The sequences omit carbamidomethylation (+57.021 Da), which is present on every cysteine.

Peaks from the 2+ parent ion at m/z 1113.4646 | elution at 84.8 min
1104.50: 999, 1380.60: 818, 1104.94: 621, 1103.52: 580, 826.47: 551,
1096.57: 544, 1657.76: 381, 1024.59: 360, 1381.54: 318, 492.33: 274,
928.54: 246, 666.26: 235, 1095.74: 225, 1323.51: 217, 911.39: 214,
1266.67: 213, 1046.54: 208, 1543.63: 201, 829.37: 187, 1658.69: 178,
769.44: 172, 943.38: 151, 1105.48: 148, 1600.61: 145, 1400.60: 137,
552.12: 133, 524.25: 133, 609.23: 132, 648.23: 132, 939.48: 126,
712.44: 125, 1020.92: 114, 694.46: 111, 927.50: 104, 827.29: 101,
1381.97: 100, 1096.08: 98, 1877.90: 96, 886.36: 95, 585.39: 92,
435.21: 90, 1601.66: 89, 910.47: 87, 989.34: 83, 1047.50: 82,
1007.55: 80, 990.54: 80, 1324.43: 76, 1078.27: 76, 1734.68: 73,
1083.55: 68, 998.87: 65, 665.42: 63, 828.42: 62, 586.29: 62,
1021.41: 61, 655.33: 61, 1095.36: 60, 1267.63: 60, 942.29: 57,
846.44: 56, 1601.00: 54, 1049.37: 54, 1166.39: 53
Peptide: QGYGYGGYGGYGGYGGGYGPYR
P(correct): 99%
Modifications: none | Monoisotopic mass: 2224.9239 Da | Explained intensity: 65% | Bonds covered: 16 of 21 | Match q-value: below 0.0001 | Protein match: Uncharacterized protein (AB1Y20_014688, A0AB34IBK7) | Position in protein: 159-180 | Taxon: Prymnesium parvum | Measured neutral mass: 2224.915 Da
Assigned peaks:
1104.50: 999 <precursor-H2O++>, 1380.60: 818 <y14>, 1104.94: 621 <unknown>, 1103.52: 580 <y11>, 826.47: 551 <y8>,
1096.57: 544 <unknown>, 1657.76: 381 <y17>, 1024.59: 360 <unknown>, 1381.54: 318 <y14 M+1>, 492.33: 274 <y4>,
928.54: 246 <unknown>, 666.26: 235 <b7-NH3>, 1095.74: 225 <unknown>, 1323.51: 217 <y13>, 911.39: 214 <unknown>,
1266.67: 213 <y12>, 1046.54: 208 <y10>, 1543.63: 201 <y15>, 829.37: 187 <b8-NH3>, 1658.69: 178 <y17 M+1>,
769.44: 172 <y7>, 943.38: 151 <b10-NH3>, 1105.48: 148 <unknown>, 1600.61: 145 <y16>, 1400.60: 137 <b14>,
552.12: 133 <b5-NH3 or y11++>, 524.25: 133 <unknown>, 609.23: 132 <b6-NH3>, 648.23: 132 <unknown>, 939.48: 126 <y19++>,
712.44: 125 <y6>, 1020.92: 114 <y20++>, 694.46: 111 <y6-H2O>, 927.50: 104 <unknown>, 827.29: 101 <y8 M+1>,
1381.97: 100 <unknown>, 1096.08: 98 <unknown>, 1877.90: 96 <y19>, 886.36: 95 <b9-NH3>, 585.39: 92 <unknown>,
435.21: 90 <y3>, 1601.66: 89 <unknown>, 910.47: 87 <unknown>, 989.34: 83 <unknown>, 1047.50: 82 <y10 M+1>,
1007.55: 80 <unknown>, 990.54: 80 <unknown>, 1324.43: 76 <y13 M+1>, 1078.27: 76 <unknown>, 1734.68: 73 <b18>,
1083.55: 68 <unknown>, 998.87: 65 <unknown>, 665.42: 63 <b7-H2O>, 828.42: 62 <unknown>, 586.29: 62 <unknown>,
1021.41: 61 <unknown>, 655.33: 61 <unknown>, 1095.36: 60 <unknown>, 1267.63: 60 <y12 M+1>, 942.29: 57 <b10-H2O>,
846.44: 56 <b8>, 1601.00: 54 <unknown>, 1049.37: 54 <y21++>, 1166.39: 53 <unknown>

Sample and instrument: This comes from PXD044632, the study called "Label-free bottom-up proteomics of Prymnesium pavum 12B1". The sample was taken from Prymnesium parvum. Recorded for this sample: strain: 12B1; material: lyophilized cell pellet; extract: tryptic peptides (urea/SDS lysate). Proteolysis was carried out with trypsin. Instrument: Orbitrap Fusion; fragmentation: CID. Fragment tolerance: 0.5 m/z.